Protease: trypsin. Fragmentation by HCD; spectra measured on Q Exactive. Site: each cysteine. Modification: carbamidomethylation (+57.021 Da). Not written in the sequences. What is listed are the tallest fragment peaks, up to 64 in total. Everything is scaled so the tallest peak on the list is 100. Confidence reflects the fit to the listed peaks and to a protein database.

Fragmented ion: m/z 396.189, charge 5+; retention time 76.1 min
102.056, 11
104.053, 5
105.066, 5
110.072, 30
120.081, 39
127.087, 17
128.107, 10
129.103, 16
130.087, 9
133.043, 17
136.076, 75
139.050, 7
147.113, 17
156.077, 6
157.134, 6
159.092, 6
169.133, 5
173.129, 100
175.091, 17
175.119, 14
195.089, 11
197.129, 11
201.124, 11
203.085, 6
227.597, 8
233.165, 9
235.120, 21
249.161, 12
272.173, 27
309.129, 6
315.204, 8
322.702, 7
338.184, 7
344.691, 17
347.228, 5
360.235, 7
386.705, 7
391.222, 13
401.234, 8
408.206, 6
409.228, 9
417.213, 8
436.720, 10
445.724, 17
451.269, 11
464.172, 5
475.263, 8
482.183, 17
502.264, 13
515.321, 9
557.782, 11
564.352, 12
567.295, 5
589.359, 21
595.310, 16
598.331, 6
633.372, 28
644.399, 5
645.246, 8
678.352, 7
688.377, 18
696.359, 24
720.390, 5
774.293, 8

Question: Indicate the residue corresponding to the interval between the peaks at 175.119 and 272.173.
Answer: Taking the difference yields 97.054, in agreement with proline (P), residue mass 97.053.

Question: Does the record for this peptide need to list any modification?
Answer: None to report.

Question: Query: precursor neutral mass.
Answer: 1975.909 Da, the result of (m/z minus 1.00728) times 5.

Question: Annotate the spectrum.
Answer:
* 175.119 = y1
* 272.173 = y2
* 409.228 = y3
* 595.310 = y4
* 696.359 = y5
* 417.213 = y6++
* 445.724 = y7++
* 502.264 = y8++
* 201.124 = b2
* 391.222 = y3-H2O
* 678.352 = y5-H2O
* 408.206 = y6-H2O++
* 436.720 = y7-H2O++
* 557.782 = y9-H2O++
* 173.129 = a2
* 195.089 = int(GH)
* 235.120 = int(PH)
* 482.183 = int(PHSC)
* 645.246 = int(PHSCY)
* 774.293 = int(PHSCYE)
* 102.056 = imm. E
* 110.072 = imm. H
* 133.043 = imm. C(cam)
* 136.076 = imm. Y
* 159.092 = imm. W

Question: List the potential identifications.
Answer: SIPHSCYEIGHTWHPR
Estimated confidence: near certain